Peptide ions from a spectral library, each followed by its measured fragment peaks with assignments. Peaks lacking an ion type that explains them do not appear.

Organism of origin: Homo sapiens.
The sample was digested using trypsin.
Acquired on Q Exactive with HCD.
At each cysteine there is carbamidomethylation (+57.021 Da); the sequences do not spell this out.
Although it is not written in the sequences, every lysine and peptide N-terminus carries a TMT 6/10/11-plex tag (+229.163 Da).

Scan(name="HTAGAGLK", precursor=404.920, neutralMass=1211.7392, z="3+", mzs=[184.118, 225.636, 230.170, 234.642, 261.155, 270.160, 289.666, 298.671, 339.234, 367.229, 376.276, 450.266, 468.276, 489.359, 546.381, 596.335, 617.417, 639.377, 667.372, 674.437, 724.393], intensities=[16.74, 22.27, 53.56, 27.47, 12.02, 6.62, 7.32, 28.93, 11.96, 53.12, 100.00, 8.47, 20.72, 21.69, 40.60, 19.92, 7.70, 5.85, 6.29, 16.74, 9.45], label=["b1++", "b2-H2O++", "tag ion", "b2++", "b3-H2O++", "b3++", "b4-H2O++", "b4++", "a1", "b1", "y1", "b2-H2O", "b2", "y2", "y3", "b4", "y4", "a5", "b5", "y5", "b6"])
Chance of being right: 0.99